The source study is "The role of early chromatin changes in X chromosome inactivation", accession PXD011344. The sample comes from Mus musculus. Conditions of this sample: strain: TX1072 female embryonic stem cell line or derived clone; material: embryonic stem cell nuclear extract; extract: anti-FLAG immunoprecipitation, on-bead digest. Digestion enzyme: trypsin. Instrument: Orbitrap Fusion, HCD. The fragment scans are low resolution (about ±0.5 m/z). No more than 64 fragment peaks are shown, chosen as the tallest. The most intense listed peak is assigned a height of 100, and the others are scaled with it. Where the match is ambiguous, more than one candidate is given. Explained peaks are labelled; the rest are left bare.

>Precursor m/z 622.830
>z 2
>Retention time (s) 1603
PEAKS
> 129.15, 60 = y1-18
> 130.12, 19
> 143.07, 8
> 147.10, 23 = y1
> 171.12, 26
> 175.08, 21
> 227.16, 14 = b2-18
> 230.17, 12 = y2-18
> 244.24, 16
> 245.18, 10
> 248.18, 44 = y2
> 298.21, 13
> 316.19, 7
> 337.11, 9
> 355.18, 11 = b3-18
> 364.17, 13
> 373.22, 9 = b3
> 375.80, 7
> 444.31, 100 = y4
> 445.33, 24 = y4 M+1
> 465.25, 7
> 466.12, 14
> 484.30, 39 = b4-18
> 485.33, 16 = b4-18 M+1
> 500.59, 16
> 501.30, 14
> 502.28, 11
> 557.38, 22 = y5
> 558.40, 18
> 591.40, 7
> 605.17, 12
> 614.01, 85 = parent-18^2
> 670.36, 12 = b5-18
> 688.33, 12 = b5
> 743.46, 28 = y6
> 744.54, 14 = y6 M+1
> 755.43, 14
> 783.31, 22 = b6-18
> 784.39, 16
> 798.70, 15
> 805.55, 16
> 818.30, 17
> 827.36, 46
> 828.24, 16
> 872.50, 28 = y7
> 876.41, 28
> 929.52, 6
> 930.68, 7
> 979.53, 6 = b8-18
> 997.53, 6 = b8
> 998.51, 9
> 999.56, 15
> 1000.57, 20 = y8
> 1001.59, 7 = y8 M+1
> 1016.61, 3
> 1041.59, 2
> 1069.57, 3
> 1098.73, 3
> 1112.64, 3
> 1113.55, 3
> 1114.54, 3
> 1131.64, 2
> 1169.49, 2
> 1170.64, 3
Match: EDKEWIPVTK - confident
Mods: none | Matched intensity: 56% | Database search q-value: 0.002 | From protein: Small ribosomal subunit protein uS5 (Rps2, P25444) | Protein's organism: Mus musculus | Neutral mass: 1243.645 Da